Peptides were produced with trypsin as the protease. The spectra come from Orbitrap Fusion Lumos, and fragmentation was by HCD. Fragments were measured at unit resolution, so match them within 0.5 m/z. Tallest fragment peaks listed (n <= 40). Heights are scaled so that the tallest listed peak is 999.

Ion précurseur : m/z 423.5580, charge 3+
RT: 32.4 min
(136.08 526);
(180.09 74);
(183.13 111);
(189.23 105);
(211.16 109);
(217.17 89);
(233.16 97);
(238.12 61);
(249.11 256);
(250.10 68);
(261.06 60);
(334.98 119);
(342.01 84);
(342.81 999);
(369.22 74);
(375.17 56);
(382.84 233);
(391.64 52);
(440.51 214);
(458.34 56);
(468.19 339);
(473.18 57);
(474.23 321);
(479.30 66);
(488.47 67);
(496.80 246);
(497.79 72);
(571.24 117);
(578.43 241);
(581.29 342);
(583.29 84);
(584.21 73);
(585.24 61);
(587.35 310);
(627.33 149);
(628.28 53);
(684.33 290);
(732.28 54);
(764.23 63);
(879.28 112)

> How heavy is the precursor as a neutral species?
1267.652 Da = 3 × (m/z − 1.00728).

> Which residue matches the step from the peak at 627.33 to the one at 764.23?
The gap amounts to 136.90; the matching residue is histidine (H) at residue mass 137.06.

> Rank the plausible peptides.
LYLDHNNLTR[Label:13C(6)15N(4)]
How sure: 0.98

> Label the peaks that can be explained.
- 136.08: immonium Y
- 249.11: a2+
- 382.84: y6++
- 440.51: y7++
- 496.80: y8++
- 578.43: y9++
- 627.33: y5+
- 628.28: y5+ isotope
- 764.23: y6+
- 879.28: y7+

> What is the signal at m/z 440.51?
m/z 440.51 represents y7++, namely the last 7 residues (DHNNLTR), charge 2+.

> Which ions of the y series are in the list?
y5, y6, y7, y8 and y9.

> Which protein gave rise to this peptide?
Fibromodulin (A0A480MI09), residues 160 to 169 (shared; other genes: 1).

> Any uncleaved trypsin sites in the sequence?
Count: 0.